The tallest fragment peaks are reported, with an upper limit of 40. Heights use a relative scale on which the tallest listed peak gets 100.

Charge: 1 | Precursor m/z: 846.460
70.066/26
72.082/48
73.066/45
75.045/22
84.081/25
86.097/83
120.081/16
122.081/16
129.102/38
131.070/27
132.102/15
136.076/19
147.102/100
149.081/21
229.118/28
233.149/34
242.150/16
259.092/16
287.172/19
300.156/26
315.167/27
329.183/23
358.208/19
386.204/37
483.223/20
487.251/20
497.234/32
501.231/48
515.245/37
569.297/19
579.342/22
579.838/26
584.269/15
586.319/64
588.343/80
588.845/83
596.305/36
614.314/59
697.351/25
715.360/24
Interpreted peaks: y1 +L 132.102 | y2 +T 233.149 | b2 +VE 229.118 | b3 +A 300.156 | b6 +SGG 501.231 | b7 +I 614.314 | b8 +T 715.360 | b6-H2O 483.223 | b7-H2O 596.305 | b8-H2O 697.351 | a7 586.319 | int. SGGI 315.167 | int. GGIT 329.183 | Imm-V 72.082 | Imm-L/I 86.097
Best hit: VEASGGITL - 99%
Molecular formula: C36H63N9O14; Calculated monoisotopic mass: 845.4494 Da; Bonds covered: 5 of 8; Species: Homo sapiens; Neutral mass: 845.453 Da; Order not fixed by the main ion series: V1-E2, S4-G6

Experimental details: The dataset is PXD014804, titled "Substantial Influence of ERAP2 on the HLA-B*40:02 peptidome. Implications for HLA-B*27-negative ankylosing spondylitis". Organism of origin: Homo sapiens. The sample: strain: HMy2.C1R transfected with HLA-B*40:02; material: B lymphoblastoid cells; extract: HLA class I-bound peptides (W6/32 immunoaffinity, acid elution). The peptides were measured without protease digestion. Instrument = Q Exactive; fragmentation = HCD.